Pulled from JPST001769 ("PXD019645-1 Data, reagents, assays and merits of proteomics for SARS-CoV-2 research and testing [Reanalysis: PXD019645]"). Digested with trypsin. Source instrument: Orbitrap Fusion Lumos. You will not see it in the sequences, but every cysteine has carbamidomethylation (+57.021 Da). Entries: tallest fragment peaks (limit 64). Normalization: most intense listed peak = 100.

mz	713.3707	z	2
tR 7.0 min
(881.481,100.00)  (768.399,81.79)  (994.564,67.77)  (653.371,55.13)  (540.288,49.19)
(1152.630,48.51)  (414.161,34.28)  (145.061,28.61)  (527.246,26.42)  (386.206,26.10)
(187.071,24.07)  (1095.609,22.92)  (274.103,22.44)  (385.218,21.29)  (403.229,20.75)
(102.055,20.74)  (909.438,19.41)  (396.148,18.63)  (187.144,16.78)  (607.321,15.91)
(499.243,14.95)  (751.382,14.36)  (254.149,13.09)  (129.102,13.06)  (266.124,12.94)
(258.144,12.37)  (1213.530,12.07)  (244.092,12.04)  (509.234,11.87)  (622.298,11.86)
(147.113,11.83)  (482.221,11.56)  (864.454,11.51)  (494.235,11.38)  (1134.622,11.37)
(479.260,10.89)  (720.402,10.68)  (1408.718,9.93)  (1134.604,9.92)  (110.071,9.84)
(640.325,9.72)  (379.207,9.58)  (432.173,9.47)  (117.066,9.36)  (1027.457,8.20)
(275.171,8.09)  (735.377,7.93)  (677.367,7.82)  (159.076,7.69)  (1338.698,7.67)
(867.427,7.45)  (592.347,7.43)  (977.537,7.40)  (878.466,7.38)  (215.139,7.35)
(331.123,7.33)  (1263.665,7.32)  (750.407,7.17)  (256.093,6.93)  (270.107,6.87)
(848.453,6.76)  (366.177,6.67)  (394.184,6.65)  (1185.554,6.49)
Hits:
  SGEGTLLDLHQQK, 99%
PTMs: none
Chemical formula: C60H100N18O22
Theoretical neutral mass: 1424.7260 Da
Precursor error: +0.6 ppm
Matched intensity: 77%
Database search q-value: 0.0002
Order taken from the database: none
Peak annotations: 147.113 -> y1; 275.171 -> y2; 403.229 -> y3; 540.288 -> y4; 653.371 -> y5; 768.399 -> y6; 881.481 -> y7; 994.564 -> y8; 1095.609 -> y9; 1152.630 -> y10; 1338.698 -> y12; 145.061 -> b2; 274.103 -> b3; 331.123 -> b4; 432.173 -> b5; 129.102 -> y1-18; 258.144 -> y2-17; 385.218 -> y3-18; 386.206 -> y3-17; 864.454 -> y7-17; 977.537 -> y8-17; 1134.622 -> y10-18; 1263.665 -> y11-18; 256.093 -> b3-18; 414.161 -> b5-18; 527.246 -> b6-18; 117.066 -> a2; 159.076 -> int. GT; 187.071 -> int. GE; 187.144 -> int. TL-28; 215.139 -> int. TL; 244.092 -> int. GEG; 266.124 -> int. HQ; 366.177 -> int. DLH; 379.207 -> int. LHQ; 394.184 -> int. HQQ; 479.260 -> int. LDLH; 494.235 -> int. DLHQ; 102.055 -> E immonium; 110.071 -> H immonium